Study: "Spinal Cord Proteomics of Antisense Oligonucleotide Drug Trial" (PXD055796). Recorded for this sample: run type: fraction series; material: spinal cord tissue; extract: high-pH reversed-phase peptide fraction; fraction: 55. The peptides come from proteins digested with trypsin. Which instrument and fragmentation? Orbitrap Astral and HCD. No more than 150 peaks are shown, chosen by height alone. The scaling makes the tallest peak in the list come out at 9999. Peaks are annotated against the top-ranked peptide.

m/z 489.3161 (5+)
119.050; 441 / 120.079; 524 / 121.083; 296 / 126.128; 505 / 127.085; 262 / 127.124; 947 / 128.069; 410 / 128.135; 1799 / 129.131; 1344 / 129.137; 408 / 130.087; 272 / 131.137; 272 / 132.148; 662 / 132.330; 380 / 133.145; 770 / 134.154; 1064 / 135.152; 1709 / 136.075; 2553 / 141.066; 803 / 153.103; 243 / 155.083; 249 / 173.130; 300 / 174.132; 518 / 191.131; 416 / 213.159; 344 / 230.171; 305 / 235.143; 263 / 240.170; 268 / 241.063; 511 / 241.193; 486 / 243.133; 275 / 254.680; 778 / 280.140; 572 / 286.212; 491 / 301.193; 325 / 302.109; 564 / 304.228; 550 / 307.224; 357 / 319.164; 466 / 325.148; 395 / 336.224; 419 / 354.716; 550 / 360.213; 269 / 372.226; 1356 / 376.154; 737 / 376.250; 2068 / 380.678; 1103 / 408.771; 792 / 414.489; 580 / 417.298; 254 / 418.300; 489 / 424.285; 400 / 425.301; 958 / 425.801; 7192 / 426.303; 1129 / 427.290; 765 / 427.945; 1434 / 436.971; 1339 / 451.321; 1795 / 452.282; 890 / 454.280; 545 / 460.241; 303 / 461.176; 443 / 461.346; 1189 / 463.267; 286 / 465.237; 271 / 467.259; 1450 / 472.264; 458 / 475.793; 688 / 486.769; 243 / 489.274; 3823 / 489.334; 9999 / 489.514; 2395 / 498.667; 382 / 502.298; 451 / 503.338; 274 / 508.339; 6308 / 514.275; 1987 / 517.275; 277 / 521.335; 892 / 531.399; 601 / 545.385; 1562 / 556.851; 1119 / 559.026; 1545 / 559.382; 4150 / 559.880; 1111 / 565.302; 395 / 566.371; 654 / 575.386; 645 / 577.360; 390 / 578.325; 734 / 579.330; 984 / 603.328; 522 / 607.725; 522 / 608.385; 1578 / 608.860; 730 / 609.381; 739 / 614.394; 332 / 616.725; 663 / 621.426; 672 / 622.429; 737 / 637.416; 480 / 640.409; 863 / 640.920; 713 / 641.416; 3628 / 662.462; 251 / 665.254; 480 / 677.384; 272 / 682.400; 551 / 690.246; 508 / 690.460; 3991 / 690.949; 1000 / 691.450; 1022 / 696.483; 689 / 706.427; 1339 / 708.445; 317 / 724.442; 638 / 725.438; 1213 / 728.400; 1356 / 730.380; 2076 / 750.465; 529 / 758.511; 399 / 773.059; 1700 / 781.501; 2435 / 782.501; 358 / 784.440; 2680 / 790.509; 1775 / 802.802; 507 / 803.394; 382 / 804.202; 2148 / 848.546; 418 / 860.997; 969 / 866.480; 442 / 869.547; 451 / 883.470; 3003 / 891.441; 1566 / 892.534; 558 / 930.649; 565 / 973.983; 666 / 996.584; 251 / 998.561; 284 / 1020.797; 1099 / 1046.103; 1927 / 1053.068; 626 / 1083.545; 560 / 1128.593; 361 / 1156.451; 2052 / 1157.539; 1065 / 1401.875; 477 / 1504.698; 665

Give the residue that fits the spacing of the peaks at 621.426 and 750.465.
The match is glutamate (E): gap 129.039, residue mass 129.043.

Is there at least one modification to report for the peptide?
Yes, the peptide bears a TMTpro tag on the N-terminus, a TMTpro tag on K1 and a TMTpro tag on K14.

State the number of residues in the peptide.
14 residues long.

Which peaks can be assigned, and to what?
b2 2+ at 425.80; y2 at 508.34; b5 2+ at 559.38; b7 2+ at 690.46; Imm-Y at 136.08; b9-H2O 2+ at 781.50; reporter at 128.14; y1 at 451.32; b9 2+ at 790.51; reporter at 135.15; reporter at 129.13; b2 2+ 13C at 426.30; b5 2+ 13C at 559.88; reporter at 134.15; reporter at 127.12; reporter at 133.15; b6 2+ at 640.92; y6 2+ at 475.79; y3 at 621.43; reporter at 132.15; y4 at 750.47; reporter at 126.13; reporter at 129.14; reporter at 131.14; b2-NH3 2+ at 417.30

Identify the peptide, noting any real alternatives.
(tmtpro)-K(tmtpro)IPGIYVLSLEIGK(tmtpro) - 0.99